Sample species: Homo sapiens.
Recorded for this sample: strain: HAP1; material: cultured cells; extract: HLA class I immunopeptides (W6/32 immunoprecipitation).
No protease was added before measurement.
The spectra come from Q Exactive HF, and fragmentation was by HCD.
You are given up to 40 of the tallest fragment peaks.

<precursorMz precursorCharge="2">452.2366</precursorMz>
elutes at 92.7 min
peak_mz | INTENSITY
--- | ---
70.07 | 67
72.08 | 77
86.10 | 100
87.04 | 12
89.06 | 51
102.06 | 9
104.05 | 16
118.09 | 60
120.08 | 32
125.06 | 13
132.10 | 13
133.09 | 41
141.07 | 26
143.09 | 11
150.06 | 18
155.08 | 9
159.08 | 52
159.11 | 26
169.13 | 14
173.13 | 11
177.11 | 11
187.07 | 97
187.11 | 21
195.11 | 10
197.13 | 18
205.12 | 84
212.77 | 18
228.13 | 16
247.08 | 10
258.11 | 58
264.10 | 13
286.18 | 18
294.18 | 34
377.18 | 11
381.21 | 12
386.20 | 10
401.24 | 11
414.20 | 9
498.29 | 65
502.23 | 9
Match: TGPTGLINM, probability 50% or GEGGIIINM, probability 35%
Neutral mass: 902.459 Da
Assignments (first sequence): y1 150.06, y2 264.10, y3 377.18, b2 159.08, b5 414.20, y2-17 247.08, b2-18 141.07, a3 228.13, a5 386.20, immonium P 70.07, immonium L/I 86.10, immonium M 104.05
Another precursor seems to contribute: GEAFPPVSV (2+), giving y1 118.09, b2 187.07, y2 205.12, b3 258.11, y4 401.24, y5 498.29, b5 502.23